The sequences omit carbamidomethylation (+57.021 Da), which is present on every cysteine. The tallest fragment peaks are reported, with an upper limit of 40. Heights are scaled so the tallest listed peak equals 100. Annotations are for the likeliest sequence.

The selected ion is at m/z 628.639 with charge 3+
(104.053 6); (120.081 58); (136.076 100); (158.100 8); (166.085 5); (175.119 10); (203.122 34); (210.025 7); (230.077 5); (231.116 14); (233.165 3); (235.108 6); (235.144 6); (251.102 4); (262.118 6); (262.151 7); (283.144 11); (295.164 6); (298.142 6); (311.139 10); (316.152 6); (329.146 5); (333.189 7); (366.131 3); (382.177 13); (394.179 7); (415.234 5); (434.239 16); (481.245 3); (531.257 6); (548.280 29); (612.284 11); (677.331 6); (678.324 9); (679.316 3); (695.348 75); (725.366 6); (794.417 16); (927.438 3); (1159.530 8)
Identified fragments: {"104.05": "imm M", "120.08": "imm F", "136.08": "imm Y", "175.12": "y1", "203.12": "a2", "231.12": "b2", "262.12": "internal-FN", "262.15": "y2", "283.14": "internal-YF-28", "298.14": "internal-ISD-18", "311.14": "internal-YF", "316.15": "internal-ISD", "333.19": "y3", "366.13": "internal-SDY", "382.18": "internal-YFA", "394.18": "b3", "434.24": "y4", "481.25": "internal-VYFA", "531.26": "y5-17", "548.28": "y5", "612.28": "b5", "677.33": "y6-18", "678.32": "y6-17", "695.35": "y6", "725.37": "b6", "794.42": "y7", "927.44": "b8", "1159.53": "y10"}
ID: MVYFAISDYVFNTASR
Estimated confidence: very strong, 99%
Modified residues: none | Elemental formula: C87H126N20O25S | Matched intensity: 88% | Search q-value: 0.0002

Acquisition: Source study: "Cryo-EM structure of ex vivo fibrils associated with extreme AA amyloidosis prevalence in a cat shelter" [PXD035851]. Derived from Felis catus. Conditions of this sample: strain: domestic short hair; material: kidney; health: AA amyloidosis with renal failure; setting: animal shelter. The protein sample was treated with trypsin for digestion. Acquired on Q Exactive with HCD.